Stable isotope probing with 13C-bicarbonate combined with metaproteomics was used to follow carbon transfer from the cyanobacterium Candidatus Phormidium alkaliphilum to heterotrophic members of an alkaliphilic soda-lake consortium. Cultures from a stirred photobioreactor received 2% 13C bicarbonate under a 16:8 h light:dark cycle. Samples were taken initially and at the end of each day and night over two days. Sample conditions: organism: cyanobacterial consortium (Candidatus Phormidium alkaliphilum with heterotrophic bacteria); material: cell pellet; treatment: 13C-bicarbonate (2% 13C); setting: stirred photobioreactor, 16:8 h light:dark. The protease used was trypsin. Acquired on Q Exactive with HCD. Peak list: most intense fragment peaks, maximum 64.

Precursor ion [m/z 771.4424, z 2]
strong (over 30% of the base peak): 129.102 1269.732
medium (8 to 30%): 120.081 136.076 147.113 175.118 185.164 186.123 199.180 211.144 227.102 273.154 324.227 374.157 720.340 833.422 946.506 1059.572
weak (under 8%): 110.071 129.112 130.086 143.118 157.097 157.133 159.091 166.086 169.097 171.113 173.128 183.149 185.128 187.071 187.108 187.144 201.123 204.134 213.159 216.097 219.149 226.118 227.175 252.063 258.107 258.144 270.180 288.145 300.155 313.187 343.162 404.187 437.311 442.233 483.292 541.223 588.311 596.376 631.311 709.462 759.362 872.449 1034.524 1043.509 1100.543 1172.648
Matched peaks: 147.113 y1 +K; 720.340 y6; 833.422 y7 +I; 946.506 y8 +I; 1269.732 y11 +PLL; 273.154 b3 +SGK; 483.292 b5 +PL; 596.376 b6 +L; 709.462 b7 +I; 129.102 y1-H2O; 130.086 y1-NH3; 258.144 y2-H2O; 324.227 PLL internal; 437.311 PLLI internal
What it could be:
* SGKPLLIISEDIEK	90%
Modifications: none; Elemental formula: C69H120N16O23; Theoretical neutral mass: 1540.8712 Da; Bond coverage: 6 of 13; Measured neutral mass: 1540.870 Da; Stretches of unproven order: S1-K3, P4-L5, S9-E13